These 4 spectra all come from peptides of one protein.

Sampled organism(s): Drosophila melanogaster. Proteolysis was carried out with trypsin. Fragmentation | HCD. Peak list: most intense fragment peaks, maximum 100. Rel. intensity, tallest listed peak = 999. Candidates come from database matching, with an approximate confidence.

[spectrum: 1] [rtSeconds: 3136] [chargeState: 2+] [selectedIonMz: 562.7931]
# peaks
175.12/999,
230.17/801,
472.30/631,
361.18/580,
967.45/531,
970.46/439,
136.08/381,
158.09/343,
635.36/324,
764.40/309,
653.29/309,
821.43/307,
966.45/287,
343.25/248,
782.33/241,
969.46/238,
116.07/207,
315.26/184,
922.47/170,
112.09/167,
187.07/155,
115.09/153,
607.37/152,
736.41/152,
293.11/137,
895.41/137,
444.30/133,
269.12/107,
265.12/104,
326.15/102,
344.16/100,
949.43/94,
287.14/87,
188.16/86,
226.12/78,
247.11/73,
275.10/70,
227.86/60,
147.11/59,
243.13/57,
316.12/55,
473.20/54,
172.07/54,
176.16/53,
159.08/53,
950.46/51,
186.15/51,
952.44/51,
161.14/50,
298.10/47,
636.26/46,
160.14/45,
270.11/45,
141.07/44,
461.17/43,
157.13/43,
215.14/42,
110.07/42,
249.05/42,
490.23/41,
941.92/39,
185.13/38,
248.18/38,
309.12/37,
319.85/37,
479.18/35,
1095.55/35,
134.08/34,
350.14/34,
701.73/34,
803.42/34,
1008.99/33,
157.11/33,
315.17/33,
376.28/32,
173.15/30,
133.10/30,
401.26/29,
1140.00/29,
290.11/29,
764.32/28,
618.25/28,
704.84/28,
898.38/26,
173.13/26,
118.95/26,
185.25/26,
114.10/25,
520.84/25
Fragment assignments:
175.12: y1 +R
361.18: y3 +GE
490.23: y4 +E
653.29: y5 +Y
782.33: y6 +E
343.25: b1 +(tmt)-I
472.30: b2 +E
635.36: b3 +Y
764.40: b4 +E
821.43: b5 +G
950.46: b6 +E
157.11: y1-H2O
158.09: y1-NH3
287.14: y2-NH3
344.16: y3-NH3
473.20: y4-NH3
636.26: y5-NH3
764.32: y6-H2O
803.42: b5-H2O
315.26: a1
444.30: a2
607.37: a3
736.41: a4
922.47: a6
159.08: int EG-CO
187.07: int EG
265.12: int EY-CO
275.10: int EY-H2O
293.11: int EY
298.10: int EGE-H2O
316.12: int EGE
350.14: int YEG
479.18: int EYEG
112.09: imm(R-NH3)
136.08: imm(Y)
230.17: whole tag
Possible peptides:
* (tmt)-IEYEGER [secure, 99%]

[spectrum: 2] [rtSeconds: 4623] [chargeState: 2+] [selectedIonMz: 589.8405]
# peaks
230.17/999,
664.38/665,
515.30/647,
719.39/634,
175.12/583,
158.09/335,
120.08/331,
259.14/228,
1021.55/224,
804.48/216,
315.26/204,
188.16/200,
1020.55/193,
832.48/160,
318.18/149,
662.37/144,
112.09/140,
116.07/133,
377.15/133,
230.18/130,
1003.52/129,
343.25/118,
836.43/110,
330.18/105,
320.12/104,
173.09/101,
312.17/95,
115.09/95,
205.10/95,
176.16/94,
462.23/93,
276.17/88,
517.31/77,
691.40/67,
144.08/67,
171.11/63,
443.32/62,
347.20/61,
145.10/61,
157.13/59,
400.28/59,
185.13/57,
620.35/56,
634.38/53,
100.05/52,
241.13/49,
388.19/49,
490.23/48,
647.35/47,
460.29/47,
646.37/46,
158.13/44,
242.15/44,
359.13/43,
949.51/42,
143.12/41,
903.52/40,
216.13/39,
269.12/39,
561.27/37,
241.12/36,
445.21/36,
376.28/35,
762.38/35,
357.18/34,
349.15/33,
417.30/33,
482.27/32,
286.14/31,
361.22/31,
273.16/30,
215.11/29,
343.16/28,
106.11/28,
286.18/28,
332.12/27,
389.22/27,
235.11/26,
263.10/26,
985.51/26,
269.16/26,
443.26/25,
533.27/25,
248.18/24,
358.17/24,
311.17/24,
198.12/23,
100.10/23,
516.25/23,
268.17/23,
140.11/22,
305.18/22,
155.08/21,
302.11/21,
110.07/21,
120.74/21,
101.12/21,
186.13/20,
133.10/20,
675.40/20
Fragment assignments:
175.12: y1 +R
276.17: y2 +T
347.20: y3 +A
460.29: y4 +L
517.31: y5 +G
664.38: y6 +F
836.43: y8 +GD
343.25: b1 +(tmt)-I
400.28: b2 +G
515.30: b3 +D
662.37: b4 +F
719.39: b5 +G
832.48: b6 +L
903.52: b7 +A
158.09: y1-NH3
259.14: y2-NH3
330.18: y3-NH3
443.26: y4-NH3
646.37: y6-H2O
647.35: y6-NH3
762.38: y7-NH3
315.26: a1
634.38: a4
691.40: a5
804.48: a6
143.12: int GL-CO
145.10: int AT-CO
155.08: int AT-H2O
157.13: int LA-CO
171.11: int GL
173.09: int AT
185.13: int LA
205.10: int FG
235.11: int DF-CO
242.15: int GLA
263.10: int DF
268.17: int LAT-H2O
286.18: int LAT
318.18: int FGL
320.12: int GDF
377.15: int GDFG
389.22: int FGLA
112.09: imm(R-NH3)
120.08: imm(F)
230.17: whole tag
Possible peptides:
* (tmt)-IGDFGLATR [secure, 99%]

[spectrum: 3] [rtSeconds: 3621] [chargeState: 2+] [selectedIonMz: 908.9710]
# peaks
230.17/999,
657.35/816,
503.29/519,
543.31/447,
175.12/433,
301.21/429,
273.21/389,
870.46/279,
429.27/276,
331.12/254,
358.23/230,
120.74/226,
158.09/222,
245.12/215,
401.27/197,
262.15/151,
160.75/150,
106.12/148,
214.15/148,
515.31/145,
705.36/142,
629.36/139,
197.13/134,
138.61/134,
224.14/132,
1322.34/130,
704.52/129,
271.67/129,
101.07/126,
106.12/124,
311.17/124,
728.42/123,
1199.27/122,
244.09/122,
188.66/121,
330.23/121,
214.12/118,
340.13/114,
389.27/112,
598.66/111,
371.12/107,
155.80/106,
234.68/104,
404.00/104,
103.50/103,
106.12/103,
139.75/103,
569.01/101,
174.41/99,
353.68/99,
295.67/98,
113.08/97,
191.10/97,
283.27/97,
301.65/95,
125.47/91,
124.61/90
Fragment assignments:
175.12: y1 +R
262.15: y2 +S
503.29: y4 +QI
705.36: y6 +SD
301.21: b1 +(tmt)-A
358.23: b2 +G
429.27: b3 +A
543.31: b4 +N
657.35: b5 +N
870.46: b7 +VN
158.09: y1-NH3
245.12: y2-NH3
273.21: a1
330.23: a2
401.27: a3
515.31: a4
629.36: a5
214.12: int NV
244.09: int DQ
331.12: int SDQ
101.07: imm(Q)
230.17: whole tag
Possible peptides:
* (tmt)-AGANNVNIESDQISR [secure, 99%]

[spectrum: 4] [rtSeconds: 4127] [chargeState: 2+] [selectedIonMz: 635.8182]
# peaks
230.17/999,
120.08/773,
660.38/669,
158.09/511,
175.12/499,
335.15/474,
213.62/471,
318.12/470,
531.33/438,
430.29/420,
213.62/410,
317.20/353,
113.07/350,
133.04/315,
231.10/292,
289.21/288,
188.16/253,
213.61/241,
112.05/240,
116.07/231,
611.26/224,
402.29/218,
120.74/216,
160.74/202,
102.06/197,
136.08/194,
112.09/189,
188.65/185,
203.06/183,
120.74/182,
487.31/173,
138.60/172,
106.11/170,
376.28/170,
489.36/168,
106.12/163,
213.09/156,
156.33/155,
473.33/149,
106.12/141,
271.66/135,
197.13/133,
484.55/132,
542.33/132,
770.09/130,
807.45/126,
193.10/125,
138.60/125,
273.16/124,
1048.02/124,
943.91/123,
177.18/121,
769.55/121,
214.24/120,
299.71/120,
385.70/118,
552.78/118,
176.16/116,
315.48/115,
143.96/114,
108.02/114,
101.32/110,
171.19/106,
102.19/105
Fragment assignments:
175.12: y1 +R
335.15: y2 +C(cam)
611.26: y4 +FE
317.20: b1 +(tmt)-S
430.29: b2 +I
531.33: b3 +T
660.38: b4 +E
807.45: b5 +F
158.09: y1-NH3
318.12: y2-NH3
289.21: a1
402.29: a2
102.06: imm(E)
112.09: imm(R-NH3)
120.08: imm(F)
133.04: imm(C(cam))
230.17: whole tag
Possible peptides:
* (tmt)-SITEFEC(cam)R [secure, 99%]

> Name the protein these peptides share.
Serine/threonine-protein kinase polo (polo, P52304).

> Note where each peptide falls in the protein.
SITEFECR (119-126), IGDFGLATR (164-172), IEYEGER (173-179), AGANNVNIESDQISR (474-488).

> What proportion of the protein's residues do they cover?
A total of 39 of 576 residues (7%).